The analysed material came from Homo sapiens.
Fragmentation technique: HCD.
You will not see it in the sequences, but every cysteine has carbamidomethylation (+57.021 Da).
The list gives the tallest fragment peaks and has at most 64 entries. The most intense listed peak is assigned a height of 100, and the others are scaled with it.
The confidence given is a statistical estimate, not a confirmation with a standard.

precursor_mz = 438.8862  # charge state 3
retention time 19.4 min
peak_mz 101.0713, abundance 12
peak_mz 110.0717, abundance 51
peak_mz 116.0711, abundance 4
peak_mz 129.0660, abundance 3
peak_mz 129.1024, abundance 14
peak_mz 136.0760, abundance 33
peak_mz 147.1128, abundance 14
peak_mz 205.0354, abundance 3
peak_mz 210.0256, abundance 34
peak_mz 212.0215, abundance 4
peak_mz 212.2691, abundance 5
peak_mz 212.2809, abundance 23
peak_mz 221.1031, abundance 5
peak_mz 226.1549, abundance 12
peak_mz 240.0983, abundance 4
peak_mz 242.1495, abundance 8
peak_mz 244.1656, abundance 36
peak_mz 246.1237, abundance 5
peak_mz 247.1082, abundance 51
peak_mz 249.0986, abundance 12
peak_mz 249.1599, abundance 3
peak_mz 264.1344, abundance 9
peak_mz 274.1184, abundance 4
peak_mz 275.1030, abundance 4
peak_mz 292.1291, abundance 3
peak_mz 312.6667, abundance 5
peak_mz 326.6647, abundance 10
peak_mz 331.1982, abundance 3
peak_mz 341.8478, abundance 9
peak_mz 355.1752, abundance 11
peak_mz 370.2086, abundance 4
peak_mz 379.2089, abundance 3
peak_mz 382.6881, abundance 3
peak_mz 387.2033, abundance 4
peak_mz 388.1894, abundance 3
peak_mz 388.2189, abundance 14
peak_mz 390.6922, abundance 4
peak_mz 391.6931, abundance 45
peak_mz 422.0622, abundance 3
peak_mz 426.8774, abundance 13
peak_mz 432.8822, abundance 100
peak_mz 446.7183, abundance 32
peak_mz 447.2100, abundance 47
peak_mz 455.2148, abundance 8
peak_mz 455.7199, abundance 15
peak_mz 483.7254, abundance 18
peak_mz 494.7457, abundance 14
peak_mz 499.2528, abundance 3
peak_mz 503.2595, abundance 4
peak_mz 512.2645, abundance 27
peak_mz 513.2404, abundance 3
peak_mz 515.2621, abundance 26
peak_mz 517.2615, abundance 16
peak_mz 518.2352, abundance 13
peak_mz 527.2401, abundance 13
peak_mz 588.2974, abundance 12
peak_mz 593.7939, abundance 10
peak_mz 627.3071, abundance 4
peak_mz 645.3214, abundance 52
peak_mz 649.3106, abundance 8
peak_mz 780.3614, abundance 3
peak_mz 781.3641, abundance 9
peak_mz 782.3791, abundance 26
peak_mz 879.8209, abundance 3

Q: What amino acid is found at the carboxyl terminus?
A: Lysine (K)

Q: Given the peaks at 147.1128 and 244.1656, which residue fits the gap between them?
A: gap=97.0528; residue=proline (P); residue mass=97.0528

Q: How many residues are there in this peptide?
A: It has 12 residues.

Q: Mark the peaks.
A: 101.07 = a1; 110.07 = imm H; 129.07 = internal GA; 129.10 = y1-H2O; 136.08 = imm Y; 147.11 = y1; 226.15 = y2-H2O; 242.15 = internal LQ; 244.17 = y2; 264.13 = a2; 274.12 = b2-H2O; 275.10 = b2-NH3; 292.13 = b2; 326.66 = b5-H2O++; 331.20 = y3; 341.85 = y10+++; 355.18 = b6-H2O++; 370.21 = y4-H2O; 379.21 = internal LQH; 382.69 = y8-H2O++; 387.20 = b3-H2O; 388.19 = b3-NH3; 388.22 = y4; 390.69 = b7-H2O++; 391.69 = y8++; 432.88 = parent-H2O+++; 446.72 = y9-H2O++; 447.21 = y9-NH3++; 455.21 = b8-H2O++; 455.72 = y9++; 483.73 = b9-H2O++; 499.25 = y5-H2O; 503.26 = y10-H2O++; 512.26 = y10++; 515.26 = b4-H2O; 517.26 = y5; 527.24 = b10-H2O++; 588.30 = y6; 593.79 = y11++; 627.31 = y7-H2O; 645.32 = y7; 781.36 = b7-NH3; 782.38 = y8

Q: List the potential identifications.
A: QYLQHGAEGSPK
Match probability: 99%